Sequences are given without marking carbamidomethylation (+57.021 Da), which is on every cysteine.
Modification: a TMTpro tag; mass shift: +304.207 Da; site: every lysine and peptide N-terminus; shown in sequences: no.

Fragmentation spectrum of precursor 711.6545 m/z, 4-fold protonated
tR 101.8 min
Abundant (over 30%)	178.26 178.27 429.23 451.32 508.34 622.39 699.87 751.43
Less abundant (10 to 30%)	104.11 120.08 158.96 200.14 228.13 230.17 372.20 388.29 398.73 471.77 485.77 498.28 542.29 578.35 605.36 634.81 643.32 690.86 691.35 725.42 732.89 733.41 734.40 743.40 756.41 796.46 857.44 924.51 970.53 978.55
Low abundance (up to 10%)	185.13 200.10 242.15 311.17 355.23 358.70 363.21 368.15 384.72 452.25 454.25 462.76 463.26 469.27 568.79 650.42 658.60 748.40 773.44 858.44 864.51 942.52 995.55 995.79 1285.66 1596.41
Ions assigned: 451.32 is y1, 508.34 is y2, 622.39 is y3, 751.43 is y4, 864.51 is y5, 978.55 is y6, 743.40 is b4, 372.20 is b4^2, 857.44 is b5, 429.23 is b5^2, 970.53 is b6, 485.77 is b6^2, 1285.66 is b9, 643.32 is b9^2, 699.87 is b10^2, 756.41 is b11^2, 605.36 is y3-NH3, 733.41 is y4-H2O, 734.40 is y4-NH3, 634.81 is b9-NH3^2, 690.86 is b10-H2O^2, 691.35 is b10-NH3^2, 185.13 is internal AI, 200.14 is internal NI-CO, 228.13 is internal NI, 242.15 is internal IGA, 355.23 is internal LIGA
Leading candidate: GH[+15.9949]LDNISNNLLIGAINIENGK (likely, 70%); something else (unlikely, 30%)
Observed mass: 2842.589 Da

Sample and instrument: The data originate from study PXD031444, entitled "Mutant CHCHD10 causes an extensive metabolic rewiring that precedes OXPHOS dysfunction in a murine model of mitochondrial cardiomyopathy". The sample was sourced from Mus musculus. Experimental condition: material: heart. Proteolysis was carried out with trypsin. How were the spectra acquired? On Orbitrap Fusion Lumos, using HCD.